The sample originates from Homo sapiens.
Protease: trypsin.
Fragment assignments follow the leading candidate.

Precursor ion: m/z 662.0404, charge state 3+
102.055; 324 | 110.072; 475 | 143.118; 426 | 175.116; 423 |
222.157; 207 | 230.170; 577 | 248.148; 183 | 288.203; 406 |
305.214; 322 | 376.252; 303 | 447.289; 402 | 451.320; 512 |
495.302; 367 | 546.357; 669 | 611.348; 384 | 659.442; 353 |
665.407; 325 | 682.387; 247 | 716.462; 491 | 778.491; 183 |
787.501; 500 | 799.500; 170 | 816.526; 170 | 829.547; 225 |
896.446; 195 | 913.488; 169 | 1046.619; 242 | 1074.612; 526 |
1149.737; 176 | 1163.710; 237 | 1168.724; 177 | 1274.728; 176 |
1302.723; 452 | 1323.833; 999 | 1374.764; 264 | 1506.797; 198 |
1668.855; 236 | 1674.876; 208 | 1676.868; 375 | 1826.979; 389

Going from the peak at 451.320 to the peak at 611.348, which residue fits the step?
A difference of 160.028 is observed; it matches cysteine (C) with carbamidomethylation, residue mass 160.031.

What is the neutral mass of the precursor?
(m/z − 1.00728) × 3 = 1983.099 Da.

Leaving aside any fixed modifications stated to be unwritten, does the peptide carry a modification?
Yes, it bears a TMTpro tag on the N-terminus, carbamidomethylation on C10 and a TMTpro tag on K11.

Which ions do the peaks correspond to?
y1 +K(+304.21): 451.320
y2 +C(+57.02): 611.348
y3 +A: 682.387
b4: 816.526
b6 +EE: 1074.612
b8 +VE: 1302.723
b4-NH3: 799.500
a6: 1046.619
a8: 1274.728
immonium E: 102.055
cleaved tag: 305.214

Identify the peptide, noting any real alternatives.
(+304.21)-LRLEEEVEAC(+57.02)K(+304.21)
Posterior probability: 0.99

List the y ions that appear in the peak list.
y1, y2 and y3.

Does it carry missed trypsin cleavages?
1: after R2.

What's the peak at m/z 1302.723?
The m/z 1302.723 peak is b8, meaning the first 8 residues (LRLEEEVE), charge 1+.